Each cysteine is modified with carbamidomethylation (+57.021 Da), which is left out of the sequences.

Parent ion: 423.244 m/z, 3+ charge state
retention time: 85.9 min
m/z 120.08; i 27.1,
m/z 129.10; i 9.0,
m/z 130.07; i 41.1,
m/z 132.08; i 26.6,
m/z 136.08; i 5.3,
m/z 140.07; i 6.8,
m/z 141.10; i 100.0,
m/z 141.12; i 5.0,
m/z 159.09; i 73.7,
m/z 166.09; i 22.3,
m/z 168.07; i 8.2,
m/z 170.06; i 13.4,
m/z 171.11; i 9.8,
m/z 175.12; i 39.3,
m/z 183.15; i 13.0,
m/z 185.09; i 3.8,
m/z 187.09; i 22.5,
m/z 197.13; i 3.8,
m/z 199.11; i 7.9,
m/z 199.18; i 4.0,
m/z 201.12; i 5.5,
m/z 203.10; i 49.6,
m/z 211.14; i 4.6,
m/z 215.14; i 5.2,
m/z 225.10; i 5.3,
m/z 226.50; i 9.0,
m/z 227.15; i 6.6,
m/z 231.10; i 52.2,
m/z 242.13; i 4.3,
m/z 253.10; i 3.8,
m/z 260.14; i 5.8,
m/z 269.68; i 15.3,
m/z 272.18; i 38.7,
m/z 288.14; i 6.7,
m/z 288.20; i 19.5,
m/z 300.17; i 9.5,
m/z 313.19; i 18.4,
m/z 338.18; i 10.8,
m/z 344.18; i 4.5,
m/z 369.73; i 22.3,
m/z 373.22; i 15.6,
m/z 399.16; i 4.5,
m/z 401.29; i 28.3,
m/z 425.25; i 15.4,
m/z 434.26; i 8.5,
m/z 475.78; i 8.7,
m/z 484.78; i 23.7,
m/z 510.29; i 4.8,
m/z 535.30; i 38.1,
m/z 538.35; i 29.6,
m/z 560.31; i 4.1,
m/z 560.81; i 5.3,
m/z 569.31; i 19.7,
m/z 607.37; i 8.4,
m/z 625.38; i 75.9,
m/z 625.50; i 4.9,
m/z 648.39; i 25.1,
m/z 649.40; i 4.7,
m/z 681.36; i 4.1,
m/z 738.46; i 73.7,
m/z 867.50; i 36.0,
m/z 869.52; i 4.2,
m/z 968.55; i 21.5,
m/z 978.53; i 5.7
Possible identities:
1. LWTELSHLIR, probability 0.99
Explained intensity: 61% | Bond coverage: 8 of 9 | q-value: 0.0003 | Protein: Alternative oxidase (SEUCBS140593_009328, A0ABP0CWM8) | Position in protein: 278-287 | Observed mass: 1266.710 Da | Order not fixed by the main ion series: L1-W2
Explained peaks: 175.12 y1 +R, 288.20 y2 +I, 401.29 y3 +L, 538.35 y4 +H, 269.68 y4^2, 625.38 y5 +S, 313.19 y5^2, 738.46 y6 +L, 369.73 y6^2, 867.50 y7 +E, 434.26 y7^2, 968.55 y8 +T, 484.78 y8^2, 300.17 b2 +LW, 607.37 y5-18, 425.25 y7-18^2, 475.78 y8-18^2, 569.31 y9-17^2, 272.18 a2, 373.22 a3, 201.12 int(LS), 203.10 int(TE-28), 225.10 int(SH), 231.10 int(TE), 260.14 int(WT-28), 288.14 int(WT), 338.18 int(LSH), 344.18 int(TEL), 159.09 immonium W

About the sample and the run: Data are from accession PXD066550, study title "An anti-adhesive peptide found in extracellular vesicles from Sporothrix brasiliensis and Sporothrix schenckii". Organism of origin: Sporothrix sp. Extracellular vesicles were isolated from two sporotrichosis agents, Sporothrix brasiliensis and Sporothrix schenckii, grown on solid medium, and their protein cargo was characterised by label-free proteomics to find shared and species-specific components. Three biological replicates per species were run, mostly in technical duplicate. Proteins were proteolysed with trypsin. The instrument in this experiment was Orbitrap Exploris 480; ions were fragmented by HCD.